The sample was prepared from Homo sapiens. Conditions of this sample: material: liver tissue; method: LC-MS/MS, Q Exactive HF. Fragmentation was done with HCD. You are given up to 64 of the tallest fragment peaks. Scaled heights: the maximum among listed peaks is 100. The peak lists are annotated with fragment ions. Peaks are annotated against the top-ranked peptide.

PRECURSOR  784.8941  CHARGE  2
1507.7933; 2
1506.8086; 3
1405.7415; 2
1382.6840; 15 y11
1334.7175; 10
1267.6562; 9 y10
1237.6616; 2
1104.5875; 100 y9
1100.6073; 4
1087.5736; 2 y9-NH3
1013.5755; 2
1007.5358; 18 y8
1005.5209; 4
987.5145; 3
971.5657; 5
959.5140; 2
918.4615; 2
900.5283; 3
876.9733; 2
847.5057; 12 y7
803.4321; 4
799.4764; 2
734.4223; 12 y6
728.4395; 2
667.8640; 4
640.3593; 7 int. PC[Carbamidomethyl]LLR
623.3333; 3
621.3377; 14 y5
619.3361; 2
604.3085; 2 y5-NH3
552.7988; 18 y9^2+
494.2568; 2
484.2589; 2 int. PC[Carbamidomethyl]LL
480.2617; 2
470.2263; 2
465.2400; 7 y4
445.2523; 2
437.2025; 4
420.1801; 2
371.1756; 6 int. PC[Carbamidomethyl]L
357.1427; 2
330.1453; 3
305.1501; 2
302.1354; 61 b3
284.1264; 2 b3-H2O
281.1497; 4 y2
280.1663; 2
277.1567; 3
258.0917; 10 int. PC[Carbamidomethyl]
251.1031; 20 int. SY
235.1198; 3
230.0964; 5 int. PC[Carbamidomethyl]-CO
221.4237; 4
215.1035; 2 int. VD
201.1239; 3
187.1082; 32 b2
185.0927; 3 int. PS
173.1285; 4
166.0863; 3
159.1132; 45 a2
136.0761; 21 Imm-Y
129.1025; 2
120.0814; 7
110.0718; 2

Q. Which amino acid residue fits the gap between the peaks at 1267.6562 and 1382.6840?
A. Spacing 115.0278 -> aspartate (D), residue mass 115.0269.

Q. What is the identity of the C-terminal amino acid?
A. It is valine (V).

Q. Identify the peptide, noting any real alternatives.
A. SVDYPC[Carbamidomethyl]LLRPSYV
Estimated confidence: confident

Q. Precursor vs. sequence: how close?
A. The mass error is +2.0 ppm, as the calculated m/z is 784.8925.

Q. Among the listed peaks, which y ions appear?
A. y2, y4, y5, y6, y7, y8, y9, y10 and y11.

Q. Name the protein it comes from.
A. Carbamoyl-phosphate synthase [ammonia], mitochondrial (CPS1, P31327), residues 1121 to 1133.